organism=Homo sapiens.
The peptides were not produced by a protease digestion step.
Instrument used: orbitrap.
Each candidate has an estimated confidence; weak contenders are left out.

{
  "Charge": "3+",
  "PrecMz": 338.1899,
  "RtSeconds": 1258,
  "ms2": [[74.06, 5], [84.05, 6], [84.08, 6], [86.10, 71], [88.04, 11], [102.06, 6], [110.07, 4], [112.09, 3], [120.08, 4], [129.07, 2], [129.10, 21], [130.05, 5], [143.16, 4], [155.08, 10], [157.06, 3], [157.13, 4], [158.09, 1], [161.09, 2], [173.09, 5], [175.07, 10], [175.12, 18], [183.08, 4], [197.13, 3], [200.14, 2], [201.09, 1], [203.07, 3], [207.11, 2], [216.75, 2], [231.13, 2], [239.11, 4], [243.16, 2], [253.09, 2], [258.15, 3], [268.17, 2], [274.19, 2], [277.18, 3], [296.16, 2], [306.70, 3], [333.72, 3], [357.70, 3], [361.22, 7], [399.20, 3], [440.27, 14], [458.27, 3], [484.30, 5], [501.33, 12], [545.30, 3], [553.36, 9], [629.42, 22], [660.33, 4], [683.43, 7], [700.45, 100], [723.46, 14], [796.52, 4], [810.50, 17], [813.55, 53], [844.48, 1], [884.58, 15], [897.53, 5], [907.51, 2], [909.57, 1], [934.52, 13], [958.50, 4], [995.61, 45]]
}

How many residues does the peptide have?
Residue count: 9.

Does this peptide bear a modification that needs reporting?
No modification to report.

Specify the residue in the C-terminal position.
Arginine (R).

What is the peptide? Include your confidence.
DSSGLIKHR
Conf.: 0.99

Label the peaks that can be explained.
84.08 imm(K-NH3)
86.10 imm(L/I)
88.04 a1
110.07 imm(H)
112.09 imm(R-NH3)
158.09 y1-NH3
175.07 a2
175.12 y1
203.07 b2
258.15 SGL internal
277.18 y4^2
333.72 y5^2
440.27 y3
553.36 y4
723.46 y6
810.50 y7
897.53 y8
Likely interfering peptide: LTHDSPSVR/3 at m/z 337.85, with y2 274.19, y3 361.22, y4 458.27, y5 545.30, y6 660.33